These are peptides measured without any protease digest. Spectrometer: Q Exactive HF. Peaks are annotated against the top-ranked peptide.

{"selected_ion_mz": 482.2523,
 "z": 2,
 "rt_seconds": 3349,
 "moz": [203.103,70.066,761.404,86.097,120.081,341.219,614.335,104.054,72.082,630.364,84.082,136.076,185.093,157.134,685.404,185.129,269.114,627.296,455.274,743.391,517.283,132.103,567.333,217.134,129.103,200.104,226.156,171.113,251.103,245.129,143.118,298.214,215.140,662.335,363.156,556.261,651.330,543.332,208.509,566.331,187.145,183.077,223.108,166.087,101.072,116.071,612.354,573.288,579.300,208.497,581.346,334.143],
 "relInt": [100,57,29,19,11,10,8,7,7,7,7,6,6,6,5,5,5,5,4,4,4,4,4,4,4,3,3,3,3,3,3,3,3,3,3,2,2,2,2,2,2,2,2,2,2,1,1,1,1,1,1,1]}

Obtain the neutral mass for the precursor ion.
First m/z − 1.00728, then × 2: 962.490 Da.

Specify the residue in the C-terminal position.
S = serine.

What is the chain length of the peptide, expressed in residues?
9 residues long.

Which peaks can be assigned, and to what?
y(2) at 203.103; y(3) at 334.143; b(2) at 245.129; b(5) at 543.332; b(6) at 630.364; b(7) at 761.404; y(2)-H2O at 185.093; b(6)-H2O at 612.354; b(7)-H2O at 743.391; a(2) at 217.134; AV-CO internal at 143.118; AV internal at 171.113; PK internal at 226.156; PKAVSM internal at 614.335; imm. P at 70.066; imm. V at 72.082; imm. K-NH3 at 84.082; imm. M at 104.054; imm. F at 120.081

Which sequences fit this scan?
FPKAVSMPS
How sure: 0.98

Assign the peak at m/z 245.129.
Identity of m/z 245.129: b(2) - the first 2 residues (FP), charge 1+.

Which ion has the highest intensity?
The ion at m/z 203.103 is y(2), corresponding to the last 2 residues (PS), charge 1+.

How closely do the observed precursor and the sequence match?
A theoretical m/z of 482.2520 puts the error at +0.5 ppm.

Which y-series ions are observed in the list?
y2 and y3.